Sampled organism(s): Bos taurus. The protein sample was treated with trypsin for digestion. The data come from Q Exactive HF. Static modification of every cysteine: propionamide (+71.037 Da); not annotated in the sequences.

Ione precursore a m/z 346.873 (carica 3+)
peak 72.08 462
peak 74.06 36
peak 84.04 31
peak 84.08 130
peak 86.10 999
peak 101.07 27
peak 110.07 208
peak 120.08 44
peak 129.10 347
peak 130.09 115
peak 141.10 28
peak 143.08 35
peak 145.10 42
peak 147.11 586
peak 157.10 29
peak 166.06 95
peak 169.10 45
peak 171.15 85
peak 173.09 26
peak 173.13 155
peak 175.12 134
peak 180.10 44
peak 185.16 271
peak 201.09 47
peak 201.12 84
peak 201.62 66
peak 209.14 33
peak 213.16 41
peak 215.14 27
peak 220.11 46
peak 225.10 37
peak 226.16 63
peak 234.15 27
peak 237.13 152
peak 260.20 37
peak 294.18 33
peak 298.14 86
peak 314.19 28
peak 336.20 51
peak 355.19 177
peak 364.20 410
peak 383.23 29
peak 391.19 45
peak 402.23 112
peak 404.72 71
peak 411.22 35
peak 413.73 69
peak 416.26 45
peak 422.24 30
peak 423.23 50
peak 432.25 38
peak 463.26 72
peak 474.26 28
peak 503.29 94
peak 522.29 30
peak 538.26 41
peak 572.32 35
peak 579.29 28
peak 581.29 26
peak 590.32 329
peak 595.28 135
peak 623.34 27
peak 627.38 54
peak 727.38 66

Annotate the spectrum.
175.12,y1 +R
416.26,y4 +GAI
503.29,y5 +S
590.32,y6 +S
727.38,y7 +H
364.20,y7 2+
413.73,y8 2+ +V
463.26,y9 2+ +V
213.16,b2 +LV
572.32,y6-H2O
355.19,y7-H2O 2+
404.72,y8-H2O 2+
185.16,a2
209.14,VH-CO internal
225.10,HS internal
237.13,VH internal
336.20,VVH internal
423.23,VVHS internal
72.08,imm V
86.10,imm L/I
110.07,imm H

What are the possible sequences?
LVVHSSGAIR
P(correct): 0.99

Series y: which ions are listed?
y1, y4, y5, y6, y7, y8 and y9.

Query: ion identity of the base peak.
That's imm L/I at m/z 86.10, in other words the immonium ion of leucine or isoleucine.

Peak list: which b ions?
b2.

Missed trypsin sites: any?
No.